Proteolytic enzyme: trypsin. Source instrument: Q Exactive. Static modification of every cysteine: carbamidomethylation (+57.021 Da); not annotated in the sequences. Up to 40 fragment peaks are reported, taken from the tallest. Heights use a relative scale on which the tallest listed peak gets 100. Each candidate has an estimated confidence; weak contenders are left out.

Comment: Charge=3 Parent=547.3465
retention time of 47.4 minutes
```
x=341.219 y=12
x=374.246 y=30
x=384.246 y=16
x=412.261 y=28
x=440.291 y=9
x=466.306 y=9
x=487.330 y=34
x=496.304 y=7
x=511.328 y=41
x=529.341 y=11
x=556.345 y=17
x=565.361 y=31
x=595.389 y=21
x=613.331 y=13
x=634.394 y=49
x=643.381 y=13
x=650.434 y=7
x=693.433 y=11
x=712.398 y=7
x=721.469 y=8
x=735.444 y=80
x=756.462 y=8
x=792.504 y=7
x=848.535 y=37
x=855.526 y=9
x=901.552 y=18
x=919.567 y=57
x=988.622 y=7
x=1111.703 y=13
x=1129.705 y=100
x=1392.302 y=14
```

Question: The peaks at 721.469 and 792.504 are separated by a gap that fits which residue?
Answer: The gap comes to 71.035. The residue that fits is alanine (A), residue mass 71.037.

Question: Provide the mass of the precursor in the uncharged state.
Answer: The calculation (m/z − 1.00728) × 3 returns 1639.018 Da.

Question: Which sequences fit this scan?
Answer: AAGVIVPLALTFLVQK
Reliability: 0.99

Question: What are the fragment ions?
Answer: 1129.705 is y10, 735.444 is y6, 919.567 is y8, 634.394 is y5, 511.328 is b6, 848.535 is y7, 487.330 is y4, 565.361 is y10++, 374.246 is y3, 412.261 is b5, 901.552 is y8-H2O, 556.345 is y10-H2O++, 1111.703 is y10-H2O, 341.219 is int LVQ, 721.469 is b8, 988.622 is b11-H2O, 792.504 is b9

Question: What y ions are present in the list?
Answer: y3, y4, y5, y6, y7, y8 and y10.

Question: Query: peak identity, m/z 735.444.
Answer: The ion at m/z 735.444 is y6, corresponding to the last 6 residues (TFLVQK), charge 1+.

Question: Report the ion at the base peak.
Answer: m/z 1129.705 is y10: the last 10 residues (PLALTFLVQK), charge 1+.

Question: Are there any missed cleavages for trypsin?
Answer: No missed sites.